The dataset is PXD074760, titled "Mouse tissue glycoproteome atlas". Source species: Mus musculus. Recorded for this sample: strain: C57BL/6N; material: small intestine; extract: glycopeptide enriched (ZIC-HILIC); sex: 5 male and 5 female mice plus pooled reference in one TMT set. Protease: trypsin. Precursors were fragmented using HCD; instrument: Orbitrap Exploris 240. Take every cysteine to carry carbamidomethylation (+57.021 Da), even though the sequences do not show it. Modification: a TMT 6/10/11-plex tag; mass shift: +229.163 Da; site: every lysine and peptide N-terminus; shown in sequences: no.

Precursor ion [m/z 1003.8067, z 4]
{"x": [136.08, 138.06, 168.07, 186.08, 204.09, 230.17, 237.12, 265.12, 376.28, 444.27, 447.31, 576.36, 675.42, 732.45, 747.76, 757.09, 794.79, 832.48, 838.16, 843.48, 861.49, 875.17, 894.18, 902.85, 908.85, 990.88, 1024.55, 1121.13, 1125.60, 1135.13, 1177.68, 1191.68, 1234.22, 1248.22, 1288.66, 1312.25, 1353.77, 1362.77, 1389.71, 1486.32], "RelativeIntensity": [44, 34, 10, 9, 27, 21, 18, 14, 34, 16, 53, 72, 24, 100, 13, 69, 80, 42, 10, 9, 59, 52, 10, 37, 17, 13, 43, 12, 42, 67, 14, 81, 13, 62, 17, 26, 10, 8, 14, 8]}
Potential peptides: {"VDNGKELIAVREVSGNELIQTYTYEGVEAK": "fairly confident"}
Modifications: only the fixed ones
Theoretical neutral mass: 4011.1773 Da
Precursor mass error: +5.1 ppm
Cleavages seen: 14 of 29
Species: Mus musculus
Residues whose order the peaks leave open: V1-D2, N3-E17
Marked peaks: {"376.28": "y(1)", "447.31": "y(2)", "576.36": "y(3)", "675.42": "y(4)", "732.45": "y(5)", "861.49": "y(6)", "1024.55": "y(7)", "1125.60": "y(8)", "1288.66": "y(9)", "1389.71": "y(10)", "444.27": "b(2)", "1135.13": "b(17)++", "757.09": "b(17)+++", "1191.68": "b(18)++", "794.79": "b(18)+++", "1248.22": "b(19)++", "832.48": "b(19)+++", "1312.25": "b(20)++", "875.17": "b(20)+++", "1362.77": "b(21)++", "908.85": "b(21)+++", "843.48": "y(6)-H2O", "1353.77": "b(21)-H2O++", "1486.32": "b(23)-NH3++", "237.12": "internal-TY-CO", "265.12": "internal-TY", "136.08": "imm. Y", "230.17": "tag ion"}